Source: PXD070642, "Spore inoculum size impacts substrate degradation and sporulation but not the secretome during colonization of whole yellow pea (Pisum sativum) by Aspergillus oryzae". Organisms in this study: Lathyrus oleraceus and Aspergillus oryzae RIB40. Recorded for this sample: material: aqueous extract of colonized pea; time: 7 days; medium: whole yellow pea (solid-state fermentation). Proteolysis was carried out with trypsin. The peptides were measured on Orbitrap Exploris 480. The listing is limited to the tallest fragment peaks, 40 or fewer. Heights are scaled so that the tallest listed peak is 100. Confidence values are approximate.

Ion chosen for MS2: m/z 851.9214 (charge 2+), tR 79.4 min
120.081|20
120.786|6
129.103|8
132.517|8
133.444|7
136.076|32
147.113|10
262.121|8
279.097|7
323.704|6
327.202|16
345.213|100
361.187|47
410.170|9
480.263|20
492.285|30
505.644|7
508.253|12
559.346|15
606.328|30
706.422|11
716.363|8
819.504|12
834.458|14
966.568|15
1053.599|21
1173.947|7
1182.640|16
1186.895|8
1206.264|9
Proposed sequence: YDNQESFLFAEVLK [99%]
Molecular formula: C79H115N17O25; Monoisotopic mass: 1701.8250 Da; Explained intensity: 32%; Bond coverage: 8 of 13; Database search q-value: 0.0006; Protein: Mannosyl-oligosaccharide alpha-1,2-mannosidase 1B (mns1B, Q2ULB2); Residues: 462-475; Measured neutral mass: 1701.828 Da; Order not fixed by the main ion series: Y1-D2, N3-Q4, A10-L13
Fragment assignments:
* 120.081 = imm F
* 129.103 = y1-H2O
* 136.076 = imm Y
* 147.113 = y1
* 279.097 = b2
* 559.346 = y5
* 706.422 = y6
* 819.504 = y7
* 966.568 = y8
* 1053.599 = y9
* 1182.640 = y10